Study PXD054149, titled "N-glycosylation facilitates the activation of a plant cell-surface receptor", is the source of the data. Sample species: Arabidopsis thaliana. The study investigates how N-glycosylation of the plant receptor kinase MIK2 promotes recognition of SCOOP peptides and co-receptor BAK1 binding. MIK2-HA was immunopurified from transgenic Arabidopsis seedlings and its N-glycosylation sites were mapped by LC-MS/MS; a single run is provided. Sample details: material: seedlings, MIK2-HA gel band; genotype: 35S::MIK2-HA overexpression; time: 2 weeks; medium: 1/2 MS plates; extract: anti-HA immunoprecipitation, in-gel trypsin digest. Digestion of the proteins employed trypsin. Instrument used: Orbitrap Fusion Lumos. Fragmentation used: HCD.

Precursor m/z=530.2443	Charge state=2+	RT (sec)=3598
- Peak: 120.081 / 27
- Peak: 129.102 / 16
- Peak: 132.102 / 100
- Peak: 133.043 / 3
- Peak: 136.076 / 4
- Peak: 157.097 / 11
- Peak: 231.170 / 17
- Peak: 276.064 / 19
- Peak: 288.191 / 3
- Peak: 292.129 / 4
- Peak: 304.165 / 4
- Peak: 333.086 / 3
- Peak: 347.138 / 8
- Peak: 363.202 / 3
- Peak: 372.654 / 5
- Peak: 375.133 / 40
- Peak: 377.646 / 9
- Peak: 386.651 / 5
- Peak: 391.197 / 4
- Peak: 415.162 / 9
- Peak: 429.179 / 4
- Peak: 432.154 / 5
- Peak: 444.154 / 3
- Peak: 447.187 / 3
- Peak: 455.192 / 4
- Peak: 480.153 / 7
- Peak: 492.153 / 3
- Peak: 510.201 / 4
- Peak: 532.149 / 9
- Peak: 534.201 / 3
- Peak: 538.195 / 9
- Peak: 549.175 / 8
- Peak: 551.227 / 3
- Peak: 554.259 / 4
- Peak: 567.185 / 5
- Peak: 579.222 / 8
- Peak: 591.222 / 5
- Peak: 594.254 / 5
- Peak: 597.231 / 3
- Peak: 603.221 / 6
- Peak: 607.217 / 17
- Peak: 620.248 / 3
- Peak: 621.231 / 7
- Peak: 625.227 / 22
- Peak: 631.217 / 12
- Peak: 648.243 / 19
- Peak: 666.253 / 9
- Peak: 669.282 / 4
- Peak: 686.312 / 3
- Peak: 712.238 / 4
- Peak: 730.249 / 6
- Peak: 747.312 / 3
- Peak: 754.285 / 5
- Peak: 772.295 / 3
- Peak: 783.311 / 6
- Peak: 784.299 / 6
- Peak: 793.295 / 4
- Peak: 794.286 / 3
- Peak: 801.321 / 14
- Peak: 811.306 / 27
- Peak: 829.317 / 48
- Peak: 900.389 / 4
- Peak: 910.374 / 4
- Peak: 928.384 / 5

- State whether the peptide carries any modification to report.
  Affirmative: carbamidomethylation on C1.

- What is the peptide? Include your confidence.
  {"C[+57.0215]DVYSFGVL": 0.99}

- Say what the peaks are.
  120.081 immonium F | 129.102 internal GV-CO | 132.102 y1 | 133.043 a1 | 136.076 immonium Y | 157.097 internal GV | 231.170 y2 | 276.064 b2 | 288.191 y3 | 292.129 internal SFG | 304.165 internal FGV | 347.138 a3 | 375.133 b3 | 391.197 internal SFGV | 455.192 internal YSFG | 510.201 a4 | 538.195 b4 | 597.231 a5 | 607.217 b5-H2O | 625.227 b5 | 754.285 b6-H2O | 772.295 b6 | 801.321 a7 | 811.306 b7-H2O | 829.317 b7 | 900.389 a8 | 910.374 b8-H2O | 928.384 b8

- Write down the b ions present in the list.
  b2, b3, b4, b5, b6, b7 and b8.

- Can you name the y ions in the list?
  y1, y2 and y3.

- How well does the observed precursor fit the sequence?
  Expected m/z 530.2444; deviation -0.2 ppm.

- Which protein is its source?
  Receptor-like serine/threonine-protein kinase At2g45590 (At2g45590, O64639), residues 562 to 570; number of other genes with the same peptide: 30.